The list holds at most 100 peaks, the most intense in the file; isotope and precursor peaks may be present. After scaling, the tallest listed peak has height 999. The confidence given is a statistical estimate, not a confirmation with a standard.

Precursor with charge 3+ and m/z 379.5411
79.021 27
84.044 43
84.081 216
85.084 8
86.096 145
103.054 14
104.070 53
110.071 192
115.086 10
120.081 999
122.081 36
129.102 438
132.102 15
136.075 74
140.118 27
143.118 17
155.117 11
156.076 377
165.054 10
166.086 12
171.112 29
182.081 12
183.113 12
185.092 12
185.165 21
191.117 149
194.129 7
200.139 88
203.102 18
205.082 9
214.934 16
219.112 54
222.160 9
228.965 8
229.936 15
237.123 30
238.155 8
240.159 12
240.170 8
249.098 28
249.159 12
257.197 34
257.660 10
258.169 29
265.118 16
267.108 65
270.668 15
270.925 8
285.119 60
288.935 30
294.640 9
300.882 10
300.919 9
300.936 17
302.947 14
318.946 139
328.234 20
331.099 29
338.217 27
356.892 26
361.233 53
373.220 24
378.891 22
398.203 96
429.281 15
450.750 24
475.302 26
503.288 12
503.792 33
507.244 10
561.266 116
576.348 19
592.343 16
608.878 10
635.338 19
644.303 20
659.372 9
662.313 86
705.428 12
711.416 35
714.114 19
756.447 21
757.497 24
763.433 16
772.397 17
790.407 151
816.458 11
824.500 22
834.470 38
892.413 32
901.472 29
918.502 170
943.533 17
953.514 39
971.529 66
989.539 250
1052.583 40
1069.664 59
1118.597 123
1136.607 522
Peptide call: FAKKTYLEH
Confidence in the match: almost certain, 99%
Lower-ranked matches: none in contention
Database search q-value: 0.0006
Species: Homo sapiens
Observed mass: 1135.601 Da
Stretches of unproven order: none
Peak identities: 156.076 [y_1]; 285.119 [y_2]; 398.203 [y_3]; 561.266 [y_4]; 662.313 [y_5]; 790.407 [y_6]; 918.502 [y_7]; 989.539 [y_8]; 219.112 [b_2]; 475.302 [b_4]; 238.155 [b_4++]; 576.348 [b_5]; 267.108 [y_2-H2O]; 644.303 [y_5-H2O]; 772.397 [y_6-H2O]; 901.472 [y_7-NH3]; 450.750 [y_7-H2O++]; 971.529 [y_8-H2O]; 191.117 [a_2]; 1136.607 [p]; 200.139 [internal AK]; 237.123 [internal TY-CO]; 257.197 [internal KK]; 265.118 [internal TY]; 328.234 [internal AKK]; 429.281 [internal AKKT]; 507.244 [internal TYLE]; 84.044 [immonium E-H2O]; 84.081 [immonium K-NH3]; 86.096 [immonium L/I]; 110.071 [immonium H]; 120.081 [immonium F]; 136.075 [immonium Y]; 85.084 [immonium K-NH3 isotope]

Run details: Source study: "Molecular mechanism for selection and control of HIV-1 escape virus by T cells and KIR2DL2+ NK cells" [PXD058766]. Organisms in this study: Homo sapiens and Human immunodeficiency virus 1. These are peptides measured without any protease digest. Instrument | Q Exactive HF.